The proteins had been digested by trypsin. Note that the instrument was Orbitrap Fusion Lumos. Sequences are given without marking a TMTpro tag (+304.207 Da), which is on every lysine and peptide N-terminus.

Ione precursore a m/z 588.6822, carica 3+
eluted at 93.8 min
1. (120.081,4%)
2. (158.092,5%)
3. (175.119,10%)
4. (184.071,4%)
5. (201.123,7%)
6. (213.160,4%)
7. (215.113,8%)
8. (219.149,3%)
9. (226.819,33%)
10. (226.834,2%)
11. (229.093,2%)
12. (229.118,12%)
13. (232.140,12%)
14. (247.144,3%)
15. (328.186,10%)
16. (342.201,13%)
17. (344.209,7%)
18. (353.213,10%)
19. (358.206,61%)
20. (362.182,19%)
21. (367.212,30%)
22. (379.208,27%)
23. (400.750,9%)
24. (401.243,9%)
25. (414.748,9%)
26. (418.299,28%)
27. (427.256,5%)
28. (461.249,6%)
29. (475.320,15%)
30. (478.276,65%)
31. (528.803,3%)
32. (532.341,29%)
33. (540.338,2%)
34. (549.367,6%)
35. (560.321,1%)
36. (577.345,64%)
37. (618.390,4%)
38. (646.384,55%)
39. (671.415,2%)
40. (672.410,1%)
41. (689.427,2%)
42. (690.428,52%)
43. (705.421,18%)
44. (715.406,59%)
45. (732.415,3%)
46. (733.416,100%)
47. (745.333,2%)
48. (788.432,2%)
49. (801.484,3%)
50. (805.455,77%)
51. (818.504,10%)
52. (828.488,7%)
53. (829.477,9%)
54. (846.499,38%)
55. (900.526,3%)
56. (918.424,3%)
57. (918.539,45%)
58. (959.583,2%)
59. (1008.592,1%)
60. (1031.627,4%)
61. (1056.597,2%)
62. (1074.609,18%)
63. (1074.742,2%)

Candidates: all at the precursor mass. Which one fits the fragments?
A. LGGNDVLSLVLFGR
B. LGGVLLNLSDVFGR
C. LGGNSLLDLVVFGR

LGGNSLLDLVVFGR, listed as C. b and y ions matched: 7 for A, 7 for B and 17 for C.

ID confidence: confident, 99%
Fragment assignments:
imm(F)	120.081
y1-NH3	158.092
y1	175.119
int(SL)	201.123
int(LV)	213.160
y2-NH3	215.113
int(VF-CO)	219.149
int(GGN)	229.093
int(LD)	229.118
y2	232.140
int(VF)	247.144
int(DLV)	328.186
int(LLD)	342.201
y3-NH3	362.182
y3	379.208
b1	418.299
int(DLVV)	427.256
y4-NH3	461.249
b2	475.320
y4	478.276
b3	532.341
y5-NH3	560.321
y5	577.345
a4	618.390
b4	646.384
y6	690.428
a5	705.421
b5-H2O	715.406
b5	733.416
y7-NH3	788.432
y7	805.455
a6	818.504
b6-H2O	828.488
b6-NH3	829.477
b6	846.499
y8-H2O	900.526
y8	918.539
b7	959.583
y9	1031.627
b8-H2O	1056.597
b8	1074.609